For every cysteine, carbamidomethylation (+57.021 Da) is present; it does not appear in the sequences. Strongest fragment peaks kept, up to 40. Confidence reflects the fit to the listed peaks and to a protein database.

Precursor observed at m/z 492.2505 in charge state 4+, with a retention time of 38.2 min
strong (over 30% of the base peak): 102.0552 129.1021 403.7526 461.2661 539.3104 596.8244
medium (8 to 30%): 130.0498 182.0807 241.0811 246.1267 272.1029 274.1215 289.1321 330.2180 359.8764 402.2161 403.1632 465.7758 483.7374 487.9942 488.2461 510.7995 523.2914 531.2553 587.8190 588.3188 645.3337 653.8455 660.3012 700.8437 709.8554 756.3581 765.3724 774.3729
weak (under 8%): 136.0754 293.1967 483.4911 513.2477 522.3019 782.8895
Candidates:
1. KCLEENN(deam)GVDKRVTRF (prob. 99%)
Mods: deamidation on N7 | Calculated mass: 1964.9738 Da | Precursor mass error: -0.5 ppm | Intensity explained: 79% | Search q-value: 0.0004 | Order not fixed by the main ion series: K1-C2, K11-R12, V13-F16
Peak labels: 403.7526 y6(2+), 539.3104 y9(2+), 596.8244 y10(2+), 461.2661 y7(2+), 102.0552 immonium E, 402.2161 b3, 653.8455 y11(2+), 531.2553 b4, 645.3337 y11-NH3(2+), 246.1267 int. CL-CO, 359.8764 y9(3+), 660.3012 b5, 510.7995 y8(2+), 774.3729 y13-NH3(2+), 709.8554 y12-NH3(2+), 588.3188 y10-H2O(2+)+i, 587.8190 y10-H2O(2+), 289.1321 b2, 274.1215 int. CL, 487.9942 p-NH3(4+), 403.1632 int. CLE, 272.1029 b2-NH3, 488.2461 p-NH3(4+)+i, 522.3019 y4, 782.8895 y13(2+), 513.2477 b4-H2O

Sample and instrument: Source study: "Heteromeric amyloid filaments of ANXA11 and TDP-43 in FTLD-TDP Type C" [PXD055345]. The biological source of the sample is Homo sapiens. The sample: material: prefrontal cortex, sarkosyl-insoluble filament extract; clinical group: FTLD-TDP type C; extract: sarkosyl-insoluble, chymotrypsin digest; fraction: 2. The peptides result from digestion with chymotrypsin. Instrument and fragmentation method: Q Exactive Plus, HCD.